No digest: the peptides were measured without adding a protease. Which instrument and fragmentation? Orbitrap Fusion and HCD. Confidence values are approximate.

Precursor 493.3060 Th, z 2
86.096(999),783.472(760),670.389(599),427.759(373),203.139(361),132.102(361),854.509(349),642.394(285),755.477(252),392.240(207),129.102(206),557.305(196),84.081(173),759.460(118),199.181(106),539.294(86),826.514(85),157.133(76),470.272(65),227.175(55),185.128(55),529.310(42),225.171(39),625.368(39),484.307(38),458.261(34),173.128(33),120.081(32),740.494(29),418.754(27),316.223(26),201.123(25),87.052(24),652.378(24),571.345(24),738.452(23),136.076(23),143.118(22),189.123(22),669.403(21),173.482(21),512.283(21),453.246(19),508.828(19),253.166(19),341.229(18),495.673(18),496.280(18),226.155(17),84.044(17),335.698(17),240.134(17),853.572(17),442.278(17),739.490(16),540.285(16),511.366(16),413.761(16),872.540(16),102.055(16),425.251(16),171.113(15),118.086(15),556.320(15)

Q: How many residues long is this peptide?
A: Peptide length = 9 residues.

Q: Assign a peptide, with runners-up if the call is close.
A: {"RLAESLLAL": "99%"}

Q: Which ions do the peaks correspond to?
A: imm. L/I (86.096); b7 (783.472); b6 (670.389); b8++ (427.759); y2 (203.139); y1 (132.102); b8 (854.509); a6 (642.394); a7 (755.477); b7++ (392.240); b5 (557.305); internal-LL-CO (199.181); b5-H2O (539.294); a8 (826.514); b4 (470.272); internal-LL (227.175); y2-H2O (185.128); a5 (529.310); internal-SL-CO (173.128); b8-H2O++ (418.754); y3 (316.223); internal-SL (201.123); b6-H2O (652.378); b4-NH3 (453.246); b2-NH3 (253.166); b3 (341.229); imm. E-H2O (84.044); b6++ (335.698); a4 (442.278); imm. E (102.055)

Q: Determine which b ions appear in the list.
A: b3, b4, b5, b6, b7 and b8.

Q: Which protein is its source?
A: U3 small nucleolar RNA-associated protein 14 homolog A (UTP14A, Q9BVJ6), residues 5 to 13.

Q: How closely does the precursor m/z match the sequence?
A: The error is +0.7 ppm relative to the theoretical m/z of 493.3057.